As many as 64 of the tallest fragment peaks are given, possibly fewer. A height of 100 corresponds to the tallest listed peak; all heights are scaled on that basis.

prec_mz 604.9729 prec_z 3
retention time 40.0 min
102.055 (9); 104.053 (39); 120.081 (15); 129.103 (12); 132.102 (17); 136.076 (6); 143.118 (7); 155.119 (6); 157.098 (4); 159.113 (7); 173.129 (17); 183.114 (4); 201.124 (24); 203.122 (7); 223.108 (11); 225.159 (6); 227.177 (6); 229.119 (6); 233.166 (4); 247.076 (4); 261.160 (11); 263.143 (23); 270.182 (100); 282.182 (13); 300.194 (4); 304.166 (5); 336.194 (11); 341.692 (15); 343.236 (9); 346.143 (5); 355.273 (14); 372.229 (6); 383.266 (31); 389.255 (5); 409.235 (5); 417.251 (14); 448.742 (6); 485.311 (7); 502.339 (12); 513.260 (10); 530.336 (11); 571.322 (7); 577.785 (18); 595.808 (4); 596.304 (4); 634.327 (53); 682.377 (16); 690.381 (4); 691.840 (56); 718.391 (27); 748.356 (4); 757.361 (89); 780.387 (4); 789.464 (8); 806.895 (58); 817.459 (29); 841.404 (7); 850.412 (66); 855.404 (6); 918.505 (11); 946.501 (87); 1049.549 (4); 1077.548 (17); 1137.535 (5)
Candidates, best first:
#1 LSVMDIEEVDFFRGR: confident, 99%
Molecular formula: C80H125N21O25S; Theoretical neutral mass: 1811.8876 Da; Precursor mass error: +5.1 ppm; Share of listed intensity explained: 49%; Cleavages seen: 9 of 14; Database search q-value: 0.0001; Protein: Cro repressor family Helix-turn-helix motif containing protein (MMP1447, Q6LXA5); Position in protein: 135-149
Assignments:
102.055 (9) immonium E; 104.053 (39) immonium M; 120.081 (15) immonium F; 129.103 (12) ?; 132.102 (17) ?; 136.076 (6) ?; 143.118 (7) ?; 155.119 (6) ?; 157.098 (4) ?; 159.113 (7) ?; 173.129 (17) a(2); 183.114 (4) b(2)-H2O; 201.124 (24) b(2); 203.122 (7) ?; 223.108 (11) ?; 225.159 (6) ?; 227.177 (6) ?; 229.119 (6) int DI; 233.166 (4) ?; 247.076 (4) int MD; 261.160 (11) ?; 263.143 (23) ?; 270.182 (100) ?; 282.182 (13) b(3)-H2O; 300.194 (4) b(3); 304.166 (5) ?; 336.194 (11) ?; 341.692 (15) y(5)²⁺; 343.236 (9) ?; 346.143 (5) int VMD; 355.273 (14) ?; 372.229 (6) ?; 383.266 (31) ?; 389.255 (5) ?; 409.235 (5) ?; 417.251 (14) ?; 448.742 (6) y(7)²⁺; 485.311 (7) ?; 502.339 (12) ?; 513.260 (10) y(8)²⁺; 530.336 (11) ?; 571.322 (7) ?; 577.785 (18) y(9)²⁺; 595.808 (4) ?; 596.304 (4) ?; 634.327 (53) y(10)²⁺; 682.377 (16) y(5); 690.381 (4) ?; 691.840 (56) y(11)²⁺; 718.391 (27) ?; 748.356 (4) y(12)-H2O²⁺; 757.361 (89) y(12)²⁺; 780.387 (4) y(6)-NH3; 789.464 (8) ?; 806.895 (58) y(13)²⁺; 817.459 (29) ?; 841.404 (7) y(14)-H2O²⁺; 850.412 (66) y(14)²⁺; 855.404 (6) ?; 918.505 (11) ?; 946.501 (87) ?; 1049.549 (4) ?; 1077.548 (17) ?; 1137.535 (5) y(9)-NH3
Probable co-eluting peptide: TRLEAFVEMI/2 at m/z 604.82, with y(1) 132.102, y(2) 263.143, b(5) 571.322, b(6) 718.391, b(7) 817.459, b(8) 946.501, b(9) 1077.548

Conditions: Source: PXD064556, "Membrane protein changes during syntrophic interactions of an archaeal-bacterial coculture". The study's record names Nitratidesulfovibrio vulgaris str. Hildenborough and Methanococcus maripaludis S2. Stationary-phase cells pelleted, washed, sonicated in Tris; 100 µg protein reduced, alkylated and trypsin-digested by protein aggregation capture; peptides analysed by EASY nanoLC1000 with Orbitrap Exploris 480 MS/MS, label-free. Conditions of this sample: treatment: monoculture; material: whole cells; medium: CCMA medium, anaerobic, 37 °C; time: stationary phase. Enzyme: trypsin. The spectra come from Orbitrap Exploris 480, and fragmentation was by HCD.